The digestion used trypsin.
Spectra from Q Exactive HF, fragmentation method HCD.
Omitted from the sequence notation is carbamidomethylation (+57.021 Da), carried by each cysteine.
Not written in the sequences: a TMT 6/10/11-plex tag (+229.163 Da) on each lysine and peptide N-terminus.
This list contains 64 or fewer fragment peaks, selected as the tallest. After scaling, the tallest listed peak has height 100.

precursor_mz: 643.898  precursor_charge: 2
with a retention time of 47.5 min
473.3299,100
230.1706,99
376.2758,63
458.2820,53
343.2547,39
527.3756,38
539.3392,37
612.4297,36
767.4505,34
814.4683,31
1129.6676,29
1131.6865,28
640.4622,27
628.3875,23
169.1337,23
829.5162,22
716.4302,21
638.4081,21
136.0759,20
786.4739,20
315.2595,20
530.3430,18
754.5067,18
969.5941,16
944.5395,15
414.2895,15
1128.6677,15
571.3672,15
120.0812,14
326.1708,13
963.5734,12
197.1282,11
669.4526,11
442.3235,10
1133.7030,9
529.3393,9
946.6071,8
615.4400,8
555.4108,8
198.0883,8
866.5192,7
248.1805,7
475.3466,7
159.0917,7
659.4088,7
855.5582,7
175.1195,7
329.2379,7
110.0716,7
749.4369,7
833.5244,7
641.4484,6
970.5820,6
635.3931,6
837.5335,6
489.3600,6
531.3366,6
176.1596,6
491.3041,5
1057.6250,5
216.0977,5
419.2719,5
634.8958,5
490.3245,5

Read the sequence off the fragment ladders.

In neutral form, the 2+ precursor at m/z 643.898 has a mass of 1285.781 Da.

y ladder (C-terminus first), start = water + proton (19.018):
y1 376.2758: +357.2580 = K(+229.16)
y2 473.3299: +97.0541 = P
y3 659.4088: +186.0789 = W
y4 716.4302: +57.0214 = G
y5 829.5162: +113.0860 = L/I
y6 944.5395: +115.0233 = D
MH+ exceeds the last y ion by 342.25, corresponding to L/I with the terminal +229.16

b ladder as read from the N-terminus, with a proton (1.007) as the base:
b1 343.2547: +342.2474 = L/I with the terminal +229.16
b2 458.2820: +115.0273 = D
b3 571.3672: +113.0852 = L/I
b4 628.3875: +57.0203 = G
b5 814.4683: +186.0808 = W
Whole peptide (MH+, less water) minus the last b ion: 454.31 = a gap that fits K(+229.16) + P (order open)

The peptide comes out as LDLGWPK, calculated mass 1285.780 Da. Caveat: nothing in these steps tells L from I.

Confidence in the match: confident, 99%
Explained peaks: 159.0917 = Imm-W; 230.1706 = whole tag; 315.2595 = a1; 343.2547 = b1; 376.2758 = y1; 458.2820 = b2; 473.3299 = y2; 571.3672 = b3; 628.3875 = b4; 634.8958 = precursor-18^2; 635.3931 = precursor-18^2 13C; 659.4088 = y3; 716.4302 = y4; 786.4739 = a5; 814.4683 = b5; 829.5162 = y5; 944.5395 = y6
Likely also present: ALIINTNPVEVYK/3 at m/z 644.73, with 414.2895 = b2; 527.3756 = b3; 539.3392 = y2; 638.4081 = y3; 640.4622 = b4; 754.5067 = b5; 767.4505 = y4; 866.5192 = y5; 963.5734 = y6; 969.5941 = b7